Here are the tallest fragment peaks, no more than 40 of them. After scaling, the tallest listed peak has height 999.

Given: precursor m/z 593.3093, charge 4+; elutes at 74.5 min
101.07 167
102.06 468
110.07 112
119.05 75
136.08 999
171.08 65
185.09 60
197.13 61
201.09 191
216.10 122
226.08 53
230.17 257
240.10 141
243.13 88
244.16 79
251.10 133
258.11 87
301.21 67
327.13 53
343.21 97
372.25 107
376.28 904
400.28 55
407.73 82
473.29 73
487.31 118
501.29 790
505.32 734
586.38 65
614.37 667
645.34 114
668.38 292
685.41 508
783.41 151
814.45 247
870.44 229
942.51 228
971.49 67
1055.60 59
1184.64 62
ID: [+229.1629]-AAEIAEQLENTTSDYEK[+229.1629]
Probability correct: 0.99
Other possibilities: none
Modified residues: a TMT 6/10/11-plex tag on the N-terminus and a TMT 6/10/11-plex tag on K17; Calculated mass: 2369.2004 Da; Mass error: +3.2 ppm; Share of listed intensity explained: 89%; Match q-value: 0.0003; Protein match: 60 kDa heat shock protein, mitochondrial (HSPD1, I3K867); Protein positions: 371-387; Protein's organism: Oreochromis niloticus; Neutral mass: 2369.208 Da; Stretches of unproven order: N10-T11
Ion assignments:
136.08 → imm Y
376.28 → y1+
501.29 → b3+
505.32 → y2+
614.37 → b4+
685.41 → b5+
102.06 → imm E
668.38 → y3+
230.17 → tag ion
814.45 → b6+
870.44 → y5+
942.51 → b7+
201.09 → int. AE
101.07 → imm Q
783.41 → y4+
240.10 → int. EQ-H2O
216.10 → int. NT
487.31 → y2-H2O+
372.25 → b2+
243.13 → int. EI
258.11 → int. EQ
244.16 → y2-H2O++
473.29 → a3+
971.49 → y6+
301.21 → b1+
586.38 → a4+
1184.64 → b9+
1055.60 → b8+

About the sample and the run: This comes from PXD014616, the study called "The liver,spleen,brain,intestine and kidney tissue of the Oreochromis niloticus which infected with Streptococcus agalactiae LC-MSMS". Sample: Oreochromis niloticus niloticus. Cleavage enzyme: trypsin. Spectra were recorded on Q Exactive using HCD fragmentation.